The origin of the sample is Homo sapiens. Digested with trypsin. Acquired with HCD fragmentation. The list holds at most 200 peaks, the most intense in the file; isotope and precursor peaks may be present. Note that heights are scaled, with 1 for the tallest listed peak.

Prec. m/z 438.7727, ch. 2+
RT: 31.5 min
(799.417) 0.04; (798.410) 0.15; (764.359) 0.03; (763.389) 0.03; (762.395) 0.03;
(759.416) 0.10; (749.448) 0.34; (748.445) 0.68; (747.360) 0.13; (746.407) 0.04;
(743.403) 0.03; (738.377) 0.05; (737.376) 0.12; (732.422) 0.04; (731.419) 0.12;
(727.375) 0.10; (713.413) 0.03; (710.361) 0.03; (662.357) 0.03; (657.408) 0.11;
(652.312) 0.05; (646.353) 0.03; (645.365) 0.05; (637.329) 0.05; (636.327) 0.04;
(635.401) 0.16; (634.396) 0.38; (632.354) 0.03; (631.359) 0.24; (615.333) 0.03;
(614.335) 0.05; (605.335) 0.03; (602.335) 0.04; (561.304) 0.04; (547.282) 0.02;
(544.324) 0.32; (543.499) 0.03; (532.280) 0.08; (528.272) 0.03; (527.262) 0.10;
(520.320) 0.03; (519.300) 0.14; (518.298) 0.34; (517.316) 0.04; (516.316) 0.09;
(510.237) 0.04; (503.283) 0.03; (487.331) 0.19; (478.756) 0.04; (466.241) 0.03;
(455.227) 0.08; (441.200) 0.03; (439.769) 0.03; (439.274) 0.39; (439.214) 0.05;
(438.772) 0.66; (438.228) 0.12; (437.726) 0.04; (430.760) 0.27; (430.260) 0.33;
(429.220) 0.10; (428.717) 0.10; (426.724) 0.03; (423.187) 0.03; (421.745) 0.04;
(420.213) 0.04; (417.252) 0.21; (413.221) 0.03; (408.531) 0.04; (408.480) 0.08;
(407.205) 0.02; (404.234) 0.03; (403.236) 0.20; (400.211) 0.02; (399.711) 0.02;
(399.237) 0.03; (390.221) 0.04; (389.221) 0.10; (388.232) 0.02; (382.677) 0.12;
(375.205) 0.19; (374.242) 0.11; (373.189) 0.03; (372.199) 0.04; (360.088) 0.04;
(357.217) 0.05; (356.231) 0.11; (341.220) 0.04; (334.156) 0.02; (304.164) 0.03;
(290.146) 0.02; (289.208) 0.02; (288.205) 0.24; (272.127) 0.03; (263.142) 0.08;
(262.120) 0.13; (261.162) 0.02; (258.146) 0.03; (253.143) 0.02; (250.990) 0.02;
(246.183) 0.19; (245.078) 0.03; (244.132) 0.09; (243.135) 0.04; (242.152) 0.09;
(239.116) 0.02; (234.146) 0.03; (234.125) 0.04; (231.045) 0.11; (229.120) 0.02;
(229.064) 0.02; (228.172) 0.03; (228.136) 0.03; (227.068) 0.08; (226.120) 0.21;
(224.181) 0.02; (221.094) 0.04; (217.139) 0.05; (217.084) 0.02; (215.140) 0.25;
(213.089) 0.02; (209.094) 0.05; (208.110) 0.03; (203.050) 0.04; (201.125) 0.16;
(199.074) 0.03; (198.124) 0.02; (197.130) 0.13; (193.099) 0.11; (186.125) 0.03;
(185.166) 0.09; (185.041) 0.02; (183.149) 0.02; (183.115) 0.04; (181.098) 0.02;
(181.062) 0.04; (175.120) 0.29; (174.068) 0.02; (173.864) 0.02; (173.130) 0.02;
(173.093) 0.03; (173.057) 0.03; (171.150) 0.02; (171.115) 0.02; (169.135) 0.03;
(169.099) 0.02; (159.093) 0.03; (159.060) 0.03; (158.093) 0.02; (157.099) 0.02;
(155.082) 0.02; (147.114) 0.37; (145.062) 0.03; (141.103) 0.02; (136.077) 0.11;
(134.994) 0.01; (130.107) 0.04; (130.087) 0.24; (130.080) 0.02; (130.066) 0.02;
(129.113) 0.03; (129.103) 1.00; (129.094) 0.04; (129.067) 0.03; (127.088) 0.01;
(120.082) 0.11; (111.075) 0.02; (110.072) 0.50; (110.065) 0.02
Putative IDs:
1. KNFLQVK: confident
PTMs: none
Chemical formula: C41H69N11O10
Calculated mass: 875.5229 Da
Mass error: +9.1 ppm
Matched intensity: 44%
Bond coverage: 6 of 6
From protein: Abnormal spindle-like microcephaly-associated protein (ASPM, Q8IZT6)
Location: 1796-1802
Species: Homo sapiens
Order not fixed by the main ion series: none
Matched peaks: 147.114: y1, 246.183: y2, 374.242: y3, 487.331: y4, 634.396: y5, 748.445: y6, 631.359: b5, 129.103: y1-18, 130.087: y1-17, 228.172: y2-18, 356.231: y3-18, 357.217: y3-17, 731.419: y6-17, 226.120: b2-17, 373.189: b3-17, 614.335: b5-17, 430.260: precursor-17^2, 438.772: precursor^2, 341.220: LQV internal, 375.205: NFL internal, 389.221: FLQ internal, 120.082: imm. F, 390.221: FLQ internal+i, 430.760: precursor-17^2+i, 439.274: precursor^2+i, 615.333: b5-17+i, 635.401: y5+i, 732.422: y6-17+i, 749.448: y6+i